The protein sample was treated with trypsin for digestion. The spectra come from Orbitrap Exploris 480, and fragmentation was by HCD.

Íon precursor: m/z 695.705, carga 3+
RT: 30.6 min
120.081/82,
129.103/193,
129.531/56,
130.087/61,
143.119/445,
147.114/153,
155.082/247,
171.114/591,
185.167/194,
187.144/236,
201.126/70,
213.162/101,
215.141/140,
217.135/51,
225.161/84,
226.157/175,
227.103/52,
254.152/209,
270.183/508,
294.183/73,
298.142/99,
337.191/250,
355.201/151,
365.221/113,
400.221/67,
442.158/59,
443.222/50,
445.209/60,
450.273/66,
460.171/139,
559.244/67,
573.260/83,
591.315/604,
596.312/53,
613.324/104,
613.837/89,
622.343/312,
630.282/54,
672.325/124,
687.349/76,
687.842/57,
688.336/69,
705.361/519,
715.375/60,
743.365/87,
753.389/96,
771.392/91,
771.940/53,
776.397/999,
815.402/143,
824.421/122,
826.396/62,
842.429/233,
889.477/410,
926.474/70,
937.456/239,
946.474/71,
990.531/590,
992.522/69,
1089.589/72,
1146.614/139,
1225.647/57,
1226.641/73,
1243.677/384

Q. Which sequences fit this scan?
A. AVVIDDTGAPGVTIANPEAFK - firm

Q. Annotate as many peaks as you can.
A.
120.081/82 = imm F,
129.103/193 = y1-H2O,
129.531/56 = unknown,
130.087/61 = y1-NH3,
143.119/445 = a2,
147.114/153 = y1,
155.082/247 = int(PG),
171.114/591 = b2,
185.167/194 = int(VI-CO),
187.144/236 = int(TI-CO),
201.126/70 = int(VT),
213.162/101 = int(VI),
215.141/140 = int(TI),
217.135/51 = unknown,
225.161/84 = unknown,
226.157/175 = unknown,
227.103/52 = int(PE),
254.152/209 = int(PGV),
270.183/508 = b3,
294.183/73 = y2,
298.142/99 = int(PEA),
337.191/250 = unknown,
355.201/151 = int(PGVT),
365.221/113 = y3,
400.221/67 = int(TIAN),
442.158/59 = unknown,
443.222/50 = unknown,
445.209/60 = int(PEAF),
450.273/66 = unknown,
460.171/139 = unknown,
559.244/67 = unknown,
573.260/83 = unknown,
591.315/604 = y5,
596.312/53 = unknown,
613.324/104 = b6,
613.837/89 = unknown,
622.343/312 = y12++,
630.282/54 = unknown,
672.325/124 = unknown,
687.349/76 = y6-H2O,
687.842/57 = unknown,
688.336/69 = y6-NH3,
705.361/519 = y6,
715.375/60 = unknown,
743.365/87 = unknown,
753.389/96 = b8-H2O,
771.392/91 = b8,
771.940/53 = unknown,
776.397/999 = y7,
815.402/143 = unknown,
824.421/122 = b9-H2O,
826.396/62 = unknown,
842.429/233 = b9,
889.477/410 = y8,
926.474/70 = unknown,
937.456/239 = unknown,
946.474/71 = unknown,
990.531/590 = y9,
992.522/69 = unknown,
1089.589/72 = unknown,
1146.614/139 = y11,
1225.647/57 = unknown,
1226.641/73 = y12-NH3,
1243.677/384 = y12

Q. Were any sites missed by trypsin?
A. No site was missed.

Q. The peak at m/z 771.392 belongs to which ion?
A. m/z 771.392 corresponds to b8, i.e. the first 8 residues (AVVIDDTG), charge 1+.

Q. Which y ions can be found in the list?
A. y1, y2, y3, y5, y6, y7, y8, y9, y11 and y12.